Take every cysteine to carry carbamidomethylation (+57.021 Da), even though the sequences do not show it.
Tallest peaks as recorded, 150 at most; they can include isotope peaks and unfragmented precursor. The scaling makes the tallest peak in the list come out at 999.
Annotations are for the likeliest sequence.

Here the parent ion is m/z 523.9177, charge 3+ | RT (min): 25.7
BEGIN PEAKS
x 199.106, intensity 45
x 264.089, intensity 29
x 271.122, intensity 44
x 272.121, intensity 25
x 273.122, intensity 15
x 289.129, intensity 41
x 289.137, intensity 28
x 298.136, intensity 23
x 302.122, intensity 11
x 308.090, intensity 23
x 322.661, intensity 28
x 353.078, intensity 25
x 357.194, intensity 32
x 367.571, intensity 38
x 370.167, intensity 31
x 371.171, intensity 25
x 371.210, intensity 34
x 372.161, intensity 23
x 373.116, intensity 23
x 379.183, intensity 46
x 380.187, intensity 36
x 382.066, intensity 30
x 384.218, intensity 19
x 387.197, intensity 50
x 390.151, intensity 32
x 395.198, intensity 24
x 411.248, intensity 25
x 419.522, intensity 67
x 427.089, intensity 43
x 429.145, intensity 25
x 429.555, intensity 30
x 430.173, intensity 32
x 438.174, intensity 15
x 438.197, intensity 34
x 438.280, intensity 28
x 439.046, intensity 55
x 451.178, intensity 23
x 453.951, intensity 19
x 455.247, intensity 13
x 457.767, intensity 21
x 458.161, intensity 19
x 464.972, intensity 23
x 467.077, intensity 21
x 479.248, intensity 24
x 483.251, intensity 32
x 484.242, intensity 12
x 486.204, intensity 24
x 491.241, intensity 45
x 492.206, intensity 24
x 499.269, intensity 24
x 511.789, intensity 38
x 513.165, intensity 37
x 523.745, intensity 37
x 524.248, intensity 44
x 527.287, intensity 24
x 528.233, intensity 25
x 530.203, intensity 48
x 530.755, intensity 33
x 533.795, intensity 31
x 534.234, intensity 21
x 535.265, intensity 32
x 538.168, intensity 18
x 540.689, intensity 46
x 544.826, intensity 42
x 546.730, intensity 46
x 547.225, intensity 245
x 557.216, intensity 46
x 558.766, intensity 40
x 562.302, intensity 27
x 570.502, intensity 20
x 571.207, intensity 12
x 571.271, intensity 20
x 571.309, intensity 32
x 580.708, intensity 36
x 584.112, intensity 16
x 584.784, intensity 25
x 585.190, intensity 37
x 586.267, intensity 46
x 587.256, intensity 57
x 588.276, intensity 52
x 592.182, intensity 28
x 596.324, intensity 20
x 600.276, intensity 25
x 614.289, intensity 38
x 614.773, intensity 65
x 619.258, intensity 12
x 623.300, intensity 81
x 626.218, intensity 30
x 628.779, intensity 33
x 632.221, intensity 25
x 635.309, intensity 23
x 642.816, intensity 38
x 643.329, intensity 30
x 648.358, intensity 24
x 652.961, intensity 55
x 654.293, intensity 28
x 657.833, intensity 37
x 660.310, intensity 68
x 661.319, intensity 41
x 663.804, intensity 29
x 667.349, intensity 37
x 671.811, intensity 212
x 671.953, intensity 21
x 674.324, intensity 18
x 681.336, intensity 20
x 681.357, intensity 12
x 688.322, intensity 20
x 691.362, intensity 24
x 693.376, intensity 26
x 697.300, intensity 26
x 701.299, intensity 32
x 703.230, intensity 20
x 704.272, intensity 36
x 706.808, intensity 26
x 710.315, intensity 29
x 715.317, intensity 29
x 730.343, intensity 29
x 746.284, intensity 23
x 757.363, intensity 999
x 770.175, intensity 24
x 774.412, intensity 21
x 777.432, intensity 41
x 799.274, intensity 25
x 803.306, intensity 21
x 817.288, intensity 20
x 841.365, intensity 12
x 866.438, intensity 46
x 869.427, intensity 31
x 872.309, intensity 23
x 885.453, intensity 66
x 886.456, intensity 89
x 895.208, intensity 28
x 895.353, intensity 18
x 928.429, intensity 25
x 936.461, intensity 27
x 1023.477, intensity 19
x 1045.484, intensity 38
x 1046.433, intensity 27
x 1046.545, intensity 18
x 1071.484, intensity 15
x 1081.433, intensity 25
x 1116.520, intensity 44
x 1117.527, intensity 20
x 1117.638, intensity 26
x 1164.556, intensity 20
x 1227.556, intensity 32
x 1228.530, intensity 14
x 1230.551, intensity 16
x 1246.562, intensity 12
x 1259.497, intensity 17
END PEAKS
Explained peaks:
- 387.197: y3 +PDR
- 547.225: y4 +C
- 660.310: y5 +L
- 757.363: y6 +P
- 379.183: y6++
- 885.453: y7 +K
- 1045.484: y8 +C
- 1116.520: y9 +A
- 558.766: y9++
- 671.811: y11++ +PE
- 370.167: y3-NH3
- 530.203: y4-NH3
- 1227.556: y10-H2O
- 1228.530: y10-NH3
- 614.773: y10-NH3++
- 289.129: int CK
- 298.136: int PEA
- 371.171: int PLC
- 373.116: int CPD
- 499.269: int CKPL
- 661.319: y5 M+1
- 1117.527: y9 M+1
Best candidate: INPEACKPLCPDR [99%]
Modifications: only the fixed ones
Molecular formula: C65H108N20O21S2
Monoisotopic mass: 1568.7439 Da
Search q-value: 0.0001
Residues the ladder does not order: I1-N2, P3-E4, P11-R13

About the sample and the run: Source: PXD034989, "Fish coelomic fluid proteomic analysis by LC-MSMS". Enzyme used for proteolysis: trypsin. The instrument in this experiment was timsTOF Pro.